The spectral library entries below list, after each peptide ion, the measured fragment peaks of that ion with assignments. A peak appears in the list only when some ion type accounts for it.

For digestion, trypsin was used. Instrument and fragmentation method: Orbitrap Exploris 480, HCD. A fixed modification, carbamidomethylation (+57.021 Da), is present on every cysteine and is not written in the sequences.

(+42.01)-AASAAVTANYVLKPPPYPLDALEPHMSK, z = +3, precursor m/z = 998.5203
129.102 : 260 "y1-H2O"
185.092 : 155 "b2"
242.186 : 103 "int. LK"
254.113 : 361 "b3-H2O"
263.139 : 271 "int. YV"
272.124 : 155 "b3"
325.150 : 636 "b4-H2O"
343.160 : 676 "b4"
377.182 : 133 "int. NYV"
414.198 : 999 "b5"
448.218 : 93 "y8-NH3(2+)"
450.198 : 95 "int. TANY"
455.229 : 81 "int. PPPY"
513.266 : 304 "b6"
596.303 : 106 "b7-H2O"
599.296 : 390 "y5"
614.314 : 130 "b7"
667.339 : 124 "b8-H2O"
797.898 : 200 "y14(2+)"
798.401 : 219 "y14(2+) 13C"
846.425 : 477 "y15(2+)"
910.478 : 110 "y16(2+)"
910.974 : 145 "y16(2+) 13C"
912.461 : 134 "y8"
962.455 : 180 "b10"
1237.625 : 167 "y11"
1241.145 : 84 "y22(2+)"
1241.643 : 222 "y22(2+) 13C"
1497.739 : 149 "y13"
1594.789 : 125 "y14"
1691.844 : 734 "y15"
Certainty: high

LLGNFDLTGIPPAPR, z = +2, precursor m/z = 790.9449
120.081 : 97 "Imm-F"
175.119 : 39 "y1"
199.180 : 163 "a2"
215.139 : 29 "int. LT"
227.175 : 104 "b2"
272.173 : 50 "y2"
284.199 : 35 "b3"
285.155 : 46 "int. LGN"
432.220 : 30 "int. LGNF"
434.166 : 57 "int. GNFD"
440.261 : 45 "y4"
520.283 : 54 "y5-NH3"
537.314 : 999 "y5"
545.308 : 45 "b5"
643.306 : 31 "b6-NH3"
660.336 : 36 "b6"
707.419 : 241 "y7"
808.467 : 287 "y8"
914.460 : 37 "b9-NH3"
921.546 : 176 "y9"
931.487 : 50 "b9"
1036.576 : 226 "y10"
1183.642 : 134 "y11"
1297.696 : 33 "y12"
1354.709 : 248 "y13"
Certainty: high